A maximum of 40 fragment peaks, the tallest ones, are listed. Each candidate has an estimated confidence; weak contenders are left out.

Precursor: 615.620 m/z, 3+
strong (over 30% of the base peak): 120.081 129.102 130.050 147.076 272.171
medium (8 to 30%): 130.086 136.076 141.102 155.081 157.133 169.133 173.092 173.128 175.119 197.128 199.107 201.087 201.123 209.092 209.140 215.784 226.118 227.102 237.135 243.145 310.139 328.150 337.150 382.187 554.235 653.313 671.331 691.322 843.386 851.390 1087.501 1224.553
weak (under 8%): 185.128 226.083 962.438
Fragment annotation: 120.081: F immonium | 130.050: y1-NH3 | 147.076: y1 | 173.092: a2 | 201.087: b2 | 310.139: internal PET-H2O | 328.150: internal PET | 382.187: internal PFH | 653.313: b6-H2O | 671.331: b6 | 843.386: b8 | 1087.501: b10 | 1224.553: b11
Putative peptide: AEENKVGDPFHPETFQ - fairly high, 85%
Modified residues: none
Molecular formula: C82H117N21O28
Order not fixed by the main ion series: A1-E2, E3-V6, G7-D8, P9-F10, P12-F15

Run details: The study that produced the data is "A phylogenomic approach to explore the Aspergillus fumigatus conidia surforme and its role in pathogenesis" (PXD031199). Conditions of this sample: material: conidial surface peptides (trypsin shaving); medium: potato dextrose agar. Cleavage enzyme: trypsin. Analysis was carried out on Q Exactive HF.